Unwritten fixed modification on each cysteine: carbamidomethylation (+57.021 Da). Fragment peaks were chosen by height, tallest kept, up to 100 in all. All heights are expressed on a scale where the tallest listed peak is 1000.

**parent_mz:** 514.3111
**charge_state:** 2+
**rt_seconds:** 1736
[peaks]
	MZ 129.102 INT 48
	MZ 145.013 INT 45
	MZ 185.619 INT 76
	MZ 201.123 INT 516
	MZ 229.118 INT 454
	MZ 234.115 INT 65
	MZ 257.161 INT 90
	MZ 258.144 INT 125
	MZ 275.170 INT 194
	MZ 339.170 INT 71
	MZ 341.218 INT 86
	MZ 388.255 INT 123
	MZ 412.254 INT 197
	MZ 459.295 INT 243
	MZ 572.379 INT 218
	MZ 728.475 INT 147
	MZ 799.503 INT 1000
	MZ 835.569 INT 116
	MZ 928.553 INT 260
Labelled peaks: y2 +QK 275.170; y3 +I 388.255; y4 +A 459.295; y5 +I 572.379; y7 +GV 728.475; y8 +A 799.503; y9 +E 928.553; b2 +VE 229.118; y1-H2O 129.102; y2-H2O 257.161; y2-NH3 258.144; b4-H2O 339.170; a2 201.123; internal-AGVI 341.218
Candidates: {"VEAGVIAIQK": "almost certain, 99%"}
Mods: none; Theoretical neutral mass: 1026.6073 Da; Mass error: +0.3 ppm; Intensity explained: 88%; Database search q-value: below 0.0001; Protein match: Cell division protein FtsA (ftsA, P63764); Residues: 153-162; Measured neutral mass: 1026.608 Da; Residues the ladder does not order: G4-V5, Q9-K10

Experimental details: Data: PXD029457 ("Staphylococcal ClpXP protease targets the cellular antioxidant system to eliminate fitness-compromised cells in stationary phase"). Species of origin: Staphylococcus aureus. The study asks how Staphylococcus aureus maintains population fitness in stationary phase after growth with excess glucose, proposing that acetate-induced protein damage triggers ClpXP-dependent cell death by degrading antioxidant capacity. Proteomes of a clpP mutant and wild type were compared in stationary phase, with three biological replicates per group. Proteins were digested with trypsin. Measured on Orbitrap Fusion Lumos.